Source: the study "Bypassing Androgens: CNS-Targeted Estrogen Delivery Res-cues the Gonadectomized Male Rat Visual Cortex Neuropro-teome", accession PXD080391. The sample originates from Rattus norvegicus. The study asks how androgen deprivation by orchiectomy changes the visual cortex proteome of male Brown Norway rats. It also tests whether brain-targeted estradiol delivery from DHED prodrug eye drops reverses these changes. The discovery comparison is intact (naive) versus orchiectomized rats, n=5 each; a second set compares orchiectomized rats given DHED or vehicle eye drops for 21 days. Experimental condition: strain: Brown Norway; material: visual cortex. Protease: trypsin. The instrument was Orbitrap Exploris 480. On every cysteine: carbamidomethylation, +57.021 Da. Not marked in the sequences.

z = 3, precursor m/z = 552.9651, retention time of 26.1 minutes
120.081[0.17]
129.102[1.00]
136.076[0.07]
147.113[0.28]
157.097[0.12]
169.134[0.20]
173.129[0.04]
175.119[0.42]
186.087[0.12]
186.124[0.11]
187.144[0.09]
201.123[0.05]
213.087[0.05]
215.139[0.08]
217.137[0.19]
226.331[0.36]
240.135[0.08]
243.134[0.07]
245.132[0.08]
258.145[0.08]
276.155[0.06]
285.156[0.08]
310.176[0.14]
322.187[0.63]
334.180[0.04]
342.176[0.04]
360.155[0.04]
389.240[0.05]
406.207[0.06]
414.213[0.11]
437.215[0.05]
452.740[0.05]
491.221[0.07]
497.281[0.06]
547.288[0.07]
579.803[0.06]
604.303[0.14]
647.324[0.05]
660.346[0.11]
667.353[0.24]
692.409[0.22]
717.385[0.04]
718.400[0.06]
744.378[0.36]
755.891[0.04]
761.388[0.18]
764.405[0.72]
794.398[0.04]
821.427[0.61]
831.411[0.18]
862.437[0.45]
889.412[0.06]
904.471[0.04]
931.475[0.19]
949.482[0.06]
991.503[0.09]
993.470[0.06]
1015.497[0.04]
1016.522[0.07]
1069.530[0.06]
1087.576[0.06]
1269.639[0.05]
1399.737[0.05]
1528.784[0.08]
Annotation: y1 +K at 147.113, y2 +E at 276.155, y3 +L at 389.240, y5 +EE at 647.324, y6 +P at 744.378, y7 +S at 831.411, y9 +GK at 1016.522, y11++ +AA at 579.803, y13 +LQ at 1399.737, y14 +E at 1528.784, b2 +KE at 258.145, b14++ at 755.891, y1-H2O at 129.102, y12-NH3 at 1269.639, b2-H2O at 240.135, precursor-NH3+++ at 547.288
Match: KELQAAGKSPEELEK (prob. 99%)
Mods: none
Matched intensity: 26%
Organism: Rattus norvegicus
Observed mass: 1655.873 Da